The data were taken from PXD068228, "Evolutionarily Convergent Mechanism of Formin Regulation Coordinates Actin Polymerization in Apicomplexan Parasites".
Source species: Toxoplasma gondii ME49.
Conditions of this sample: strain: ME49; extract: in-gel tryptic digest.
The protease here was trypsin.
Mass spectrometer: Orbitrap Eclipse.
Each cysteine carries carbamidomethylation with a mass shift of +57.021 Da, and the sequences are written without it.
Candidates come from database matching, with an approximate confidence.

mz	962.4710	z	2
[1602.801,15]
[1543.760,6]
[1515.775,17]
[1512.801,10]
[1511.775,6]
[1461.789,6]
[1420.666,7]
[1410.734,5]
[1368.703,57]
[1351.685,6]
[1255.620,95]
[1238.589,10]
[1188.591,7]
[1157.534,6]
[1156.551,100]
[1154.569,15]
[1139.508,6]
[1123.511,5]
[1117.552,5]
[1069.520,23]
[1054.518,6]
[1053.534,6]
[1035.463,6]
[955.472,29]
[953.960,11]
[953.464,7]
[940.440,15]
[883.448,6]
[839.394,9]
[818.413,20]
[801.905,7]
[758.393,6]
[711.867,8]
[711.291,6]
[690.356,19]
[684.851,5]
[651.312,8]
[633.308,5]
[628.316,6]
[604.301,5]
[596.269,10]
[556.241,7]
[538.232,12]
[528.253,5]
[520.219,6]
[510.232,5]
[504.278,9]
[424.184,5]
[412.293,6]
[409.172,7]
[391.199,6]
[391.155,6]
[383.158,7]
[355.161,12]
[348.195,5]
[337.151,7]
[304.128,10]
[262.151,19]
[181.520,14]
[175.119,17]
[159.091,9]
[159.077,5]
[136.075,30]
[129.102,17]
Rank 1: GTYSFIVSNHQWLESR (99%)
Monoisotopic mass: 1922.9275 Da; Precursor mass error: -0.0 ppm; Share of listed intensity explained: 71%; Backbone bonds with an ion: 14 of 15; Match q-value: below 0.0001; Organism: Toxoplasma gondii; Order not shown by the fragments: G1-T2
Labelled peaks: {"y9": 1156.551, "y10": 1255.620, "y11": 1368.703, "Imm-Y": 136.075, "y7": 955.472, "y8": 1069.520, "y6": 818.413, "y2": 262.151, "y5": 690.356, "y12": 1515.775, "y1": 175.119, "y13": 1602.801, "b5-H2O": 538.232, "precursor-NH3++": 953.960, "b3-H2O": 304.128, "y10-NH3": 1238.589, "y4": 504.278, "Imm-W": 159.091, "b6-H2O": 651.312, "b5": 556.241, "precursor-H2O++": 953.464, "y13++": 801.905, "b4": 409.172, "b12": 1420.666, "y3": 391.199, "y12++": 758.393, "y11-NH3": 1351.685, "y14++": 883.448, "y10++": 628.316, "int SFI": 348.195, "b2": 159.077, "y11++": 684.851}